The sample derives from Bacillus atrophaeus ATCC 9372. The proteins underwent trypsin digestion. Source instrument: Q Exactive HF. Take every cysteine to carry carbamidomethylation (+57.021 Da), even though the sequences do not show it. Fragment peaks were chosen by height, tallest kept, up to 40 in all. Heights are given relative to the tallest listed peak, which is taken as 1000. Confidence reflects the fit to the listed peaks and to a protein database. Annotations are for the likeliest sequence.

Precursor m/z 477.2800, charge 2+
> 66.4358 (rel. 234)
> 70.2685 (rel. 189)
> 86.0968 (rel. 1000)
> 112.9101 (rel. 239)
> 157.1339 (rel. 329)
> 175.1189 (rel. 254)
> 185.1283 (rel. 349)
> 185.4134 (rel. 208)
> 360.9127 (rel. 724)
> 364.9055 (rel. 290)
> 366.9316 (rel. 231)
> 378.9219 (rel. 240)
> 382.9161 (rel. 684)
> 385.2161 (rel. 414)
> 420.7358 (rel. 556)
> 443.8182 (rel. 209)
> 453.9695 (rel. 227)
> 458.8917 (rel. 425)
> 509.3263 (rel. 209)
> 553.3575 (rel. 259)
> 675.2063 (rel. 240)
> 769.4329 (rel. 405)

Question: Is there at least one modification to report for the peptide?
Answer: No, none.

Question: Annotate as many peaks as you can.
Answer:
175.1189 → y1 +R
553.3575 → y4 +LHK
769.4329 → y6 +SE
385.2161 → y6(2+)
420.7358 → y7(2+) +A
185.1283 → b2 +LA
157.1339 → a2
86.0968 → imm. L/I

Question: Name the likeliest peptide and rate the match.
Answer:
  LASELHKR | 99%